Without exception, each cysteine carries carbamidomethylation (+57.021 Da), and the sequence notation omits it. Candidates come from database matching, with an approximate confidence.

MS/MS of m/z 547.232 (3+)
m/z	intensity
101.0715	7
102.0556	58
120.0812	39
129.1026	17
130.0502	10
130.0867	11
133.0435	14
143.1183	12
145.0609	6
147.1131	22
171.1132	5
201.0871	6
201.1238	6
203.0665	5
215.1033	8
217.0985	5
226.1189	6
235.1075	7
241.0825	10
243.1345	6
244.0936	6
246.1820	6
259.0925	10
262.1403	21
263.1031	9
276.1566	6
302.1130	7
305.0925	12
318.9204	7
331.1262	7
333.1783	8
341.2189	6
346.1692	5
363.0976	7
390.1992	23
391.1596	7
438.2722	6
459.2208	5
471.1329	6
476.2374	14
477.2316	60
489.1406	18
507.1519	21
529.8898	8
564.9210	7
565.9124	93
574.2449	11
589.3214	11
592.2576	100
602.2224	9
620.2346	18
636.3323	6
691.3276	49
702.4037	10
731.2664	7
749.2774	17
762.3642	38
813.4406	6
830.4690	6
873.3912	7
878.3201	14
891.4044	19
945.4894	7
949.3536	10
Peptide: SGCSDLEEAVDSGADK
Estimated confidence: 99%
PTMs: only the fixed ones
Monoisotopic mass: 1638.6679 Da
Cleavages seen: 13 of 15
Protein: Golgi-specific brefeldin A-resistance guanine nucleotide exchange factor 1 (GBF1, Q92538)
Residues: 660-675
Protein's organism: Homo sapiens
Peak labels:
101.0715	7	n/a
102.0556	58	imm E
120.0812	39	n/a
129.1026	17	y1-H2O
130.0502	10	n/a
130.0867	11	y1-NH3
133.0435	14	imm C(cam)
143.1183	12	internal AV-CO
145.0609	6	b2
147.1131	22	y1
171.1132	5	internal AV
201.0871	6	internal EA
201.1238	6	n/a
203.0665	5	internal SD
215.1033	8	internal VD
217.0985	5	n/a
226.1189	6	n/a
235.1075	7	n/a
241.0825	10	internal EE-H2O
243.1345	6	internal LE
244.0936	6	internal GAD
246.1820	6	n/a
259.0925	10	internal EE
262.1403	21	y2
263.1031	9	n/a
276.1566	6	n/a
302.1130	7	n/a
305.0925	12	b3
318.9204	7	n/a
331.1262	7	internal DSGA
333.1783	8	y3
341.2189	6	n/a
346.1692	5	y7^2
363.0976	7	internal CSD
390.1992	23	y4
391.1596	7	n/a
438.2722	6	n/a
459.2208	5	y5-H2O
471.1329	6	n/a
476.2374	14	n/a
477.2316	60	y5
489.1406	18	b5-H2O
507.1519	21	b5
529.8898	8	n/a
564.9210	7	n/a
565.9124	93	n/a
574.2449	11	y6-H2O
589.3214	11	n/a
592.2576	100	y6
602.2224	9	b6-H2O
620.2346	18	b6
636.3323	6	n/a
691.3276	49	y7
702.4037	10	n/a
731.2664	7	b7-H2O
749.2774	17	b7
762.3642	38	y8
813.4406	6	n/a
830.4690	6	n/a
873.3912	7	y9-H2O
878.3201	14	b8
891.4044	19	y9
945.4894	7	n/a
949.3536	10	b9

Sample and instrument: The sample comes from Homo sapiens. The protease here was trypsin. The technique used to fragment the peptides was HCD.